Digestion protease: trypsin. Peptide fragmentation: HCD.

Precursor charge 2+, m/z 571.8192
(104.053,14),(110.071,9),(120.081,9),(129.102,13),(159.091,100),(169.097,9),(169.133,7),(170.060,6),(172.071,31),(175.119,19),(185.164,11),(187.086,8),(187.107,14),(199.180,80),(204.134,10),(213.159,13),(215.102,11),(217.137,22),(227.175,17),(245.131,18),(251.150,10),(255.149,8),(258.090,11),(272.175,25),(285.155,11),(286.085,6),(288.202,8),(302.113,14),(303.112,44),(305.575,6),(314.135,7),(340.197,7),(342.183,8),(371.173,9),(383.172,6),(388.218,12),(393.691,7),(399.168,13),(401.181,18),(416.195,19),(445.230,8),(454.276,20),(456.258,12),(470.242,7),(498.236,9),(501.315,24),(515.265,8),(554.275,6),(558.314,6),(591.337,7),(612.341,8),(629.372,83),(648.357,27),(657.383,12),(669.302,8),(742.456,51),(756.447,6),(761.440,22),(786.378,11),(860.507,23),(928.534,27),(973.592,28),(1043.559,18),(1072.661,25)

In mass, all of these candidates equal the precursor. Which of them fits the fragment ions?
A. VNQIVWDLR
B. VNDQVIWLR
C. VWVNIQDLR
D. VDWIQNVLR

It's D: VDWIQNVLR. Matches (b and y ions) = 4 for A, 3 for B, 4 for C and 9 for D.

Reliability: almost certain
Fragment ions: y1 (175.119), y2 (288.202), y4 (501.315), y5 (629.372), y6 (742.456), y7 (928.534), y8 (1043.559), b2 (215.102), b3 (401.181), y5-NH3 (612.341), y7-NH3++ (456.258), b3-H2O (383.172), a2 (187.107), Imm-W (159.091)